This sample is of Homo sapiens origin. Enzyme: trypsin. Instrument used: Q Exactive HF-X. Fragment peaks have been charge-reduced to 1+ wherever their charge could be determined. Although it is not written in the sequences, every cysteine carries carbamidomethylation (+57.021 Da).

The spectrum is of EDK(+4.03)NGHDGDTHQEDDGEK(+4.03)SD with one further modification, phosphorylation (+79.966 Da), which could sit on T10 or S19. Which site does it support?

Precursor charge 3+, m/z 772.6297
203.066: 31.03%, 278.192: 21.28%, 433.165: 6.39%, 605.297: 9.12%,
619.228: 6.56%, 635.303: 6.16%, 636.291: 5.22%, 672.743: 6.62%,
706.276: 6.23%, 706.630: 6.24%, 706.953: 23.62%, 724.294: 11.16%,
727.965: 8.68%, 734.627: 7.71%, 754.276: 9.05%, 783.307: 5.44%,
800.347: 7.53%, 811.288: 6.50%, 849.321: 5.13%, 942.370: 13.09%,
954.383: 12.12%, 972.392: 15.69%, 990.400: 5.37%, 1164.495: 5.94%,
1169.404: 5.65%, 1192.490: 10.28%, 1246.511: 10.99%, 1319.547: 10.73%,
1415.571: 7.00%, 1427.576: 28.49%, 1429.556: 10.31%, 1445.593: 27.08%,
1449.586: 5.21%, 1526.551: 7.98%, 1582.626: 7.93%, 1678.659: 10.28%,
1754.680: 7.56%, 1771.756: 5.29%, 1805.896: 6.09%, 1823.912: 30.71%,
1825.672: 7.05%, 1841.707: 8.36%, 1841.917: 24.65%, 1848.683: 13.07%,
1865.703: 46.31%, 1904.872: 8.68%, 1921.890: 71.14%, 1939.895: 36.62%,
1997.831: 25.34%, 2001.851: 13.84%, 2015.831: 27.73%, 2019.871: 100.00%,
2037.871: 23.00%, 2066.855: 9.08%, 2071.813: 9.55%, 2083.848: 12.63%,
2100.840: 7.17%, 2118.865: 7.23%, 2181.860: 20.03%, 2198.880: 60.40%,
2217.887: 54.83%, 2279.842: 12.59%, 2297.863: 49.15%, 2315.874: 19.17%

site: S19 | peptide: EDK(+4.03)NGHDGDTHQEDDGEK(+4.03)S(+79.97)D. Looking at b17++ at 942.370, b14 at 1582.626 and b18 at 2015.831, the match is with S19, not with T10.

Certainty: 99%
What each peak is:
mz,ion
203.066,y2-H3PO4
433.165,y3
619.228,y5
672.743,y11++
783.307,b7-NH3
800.347,b7
849.321,b15++
942.370,b17++
954.383,b9-H2O
972.392,b9
1192.490,b11-H2O
1246.511,y11-H3PO4
1449.586,b13-H2O
1582.626,b14
1754.680,b16
1825.672,y16
1841.707,y17-H3PO4
1865.703,b17-H2O
1997.831,b18-H2O
2015.831,b18
2071.813,y18
2315.874,parent